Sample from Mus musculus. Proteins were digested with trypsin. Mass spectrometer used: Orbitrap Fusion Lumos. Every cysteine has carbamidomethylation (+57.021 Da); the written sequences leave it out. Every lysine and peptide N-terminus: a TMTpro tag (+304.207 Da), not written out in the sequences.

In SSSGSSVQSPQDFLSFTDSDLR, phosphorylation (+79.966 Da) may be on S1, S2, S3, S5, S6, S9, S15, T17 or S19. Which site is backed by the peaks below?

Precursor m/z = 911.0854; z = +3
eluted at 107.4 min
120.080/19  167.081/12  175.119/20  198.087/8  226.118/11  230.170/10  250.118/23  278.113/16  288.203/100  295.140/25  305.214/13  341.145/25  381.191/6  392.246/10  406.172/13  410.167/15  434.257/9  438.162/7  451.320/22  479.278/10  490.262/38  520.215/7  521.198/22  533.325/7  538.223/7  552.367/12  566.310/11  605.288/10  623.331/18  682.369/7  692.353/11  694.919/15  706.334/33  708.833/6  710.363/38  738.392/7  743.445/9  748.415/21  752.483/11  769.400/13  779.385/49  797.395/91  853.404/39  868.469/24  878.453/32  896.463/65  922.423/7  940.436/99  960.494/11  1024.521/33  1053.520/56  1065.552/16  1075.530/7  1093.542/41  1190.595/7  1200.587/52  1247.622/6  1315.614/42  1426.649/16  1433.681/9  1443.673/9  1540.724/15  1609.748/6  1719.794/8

S9, not S6, is consistent with b6 at 797.395, b7 at 896.463 and b8 at 1024.521. Judged by b5 at 710.363, b6 at 797.395 and b7 at 896.463, the fit is to S9 and not to S5. Supporting ion data: b5 at 710.363, b6 at 797.395 and b7 at 896.463. Fit: S9, not S3. Modification site S9, peptide SSSGSSVQS[Phospho]PQDFLSFTDSDLR.

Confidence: near certain, 99%
Fragment annotation: {"y1": 175.119, "y2": 288.203, "y4": 490.262, "y5": 605.288, "y6": 706.334, "y7": 853.404, "y8": 940.436, "y9": 1053.520, "y10": 1200.587, "y11": 1315.614, "y12": 1443.673, "y13": 1540.724, "b1": 392.246, "b2": 479.278, "b3": 566.310, "b4": 623.331, "b5": 710.363, "b6": 797.395, "b7": 896.463, "b8": 1024.521, "y8-H2O": 922.423, "y12-NH3": 1426.649, "y14-H3PO4": 1609.748, "b5-H2O": 692.353, "b6-H2O": 779.385, "b7-H2O": 878.453, "b9-H3PO4": 1093.542, "b10-H3PO4": 1190.595, "b12-H3PO4": 1433.681, "a5": 682.369, "a6": 769.400, "a7": 868.469, "internal-PQ": 226.118, "internal-PQD": 341.145, "F immonium": 120.080, "whole tag": 305.214}
Likely interfering peptide: EVSQPDWTPPPEVTLSLTK, charge 3, m/z 911.50; its peaks: y1 451.320, b2 533.325, y2 552.367, b4 748.415, y4 752.483, b6 960.494, b8 1247.622